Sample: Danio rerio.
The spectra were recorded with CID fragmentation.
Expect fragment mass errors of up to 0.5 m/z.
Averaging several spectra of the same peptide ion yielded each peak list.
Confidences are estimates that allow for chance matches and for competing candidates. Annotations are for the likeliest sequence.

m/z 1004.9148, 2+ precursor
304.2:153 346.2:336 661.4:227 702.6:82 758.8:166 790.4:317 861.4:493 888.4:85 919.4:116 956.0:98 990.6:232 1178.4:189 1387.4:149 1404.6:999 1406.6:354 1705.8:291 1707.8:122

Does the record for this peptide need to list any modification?
Yes, list acetylation on the N-terminus.

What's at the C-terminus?
Arginine, written R.

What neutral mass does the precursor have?
The m/z less the proton mass (1.00728), all multiplied by 2, is 2007.815 Da.

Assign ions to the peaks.
304.2 [y2] | 346.2 [b3] | 661.4 [y5] | 702.6 [b6] | 790.4 [y6] | 919.4 [y7] | 990.6 [y8] | 1178.4 [y10] | 1404.6 [y12] | 1705.8 [b15]

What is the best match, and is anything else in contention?
(ac)-MDGMKPESTAEENQDER, almost certain

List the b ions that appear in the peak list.
b3, b6 and b15.

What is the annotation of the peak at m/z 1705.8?
Ion: b15. m/z: 1705.8. Corresponds to the first 15 residues (MDGMKPESTAEENQD), charge 1+.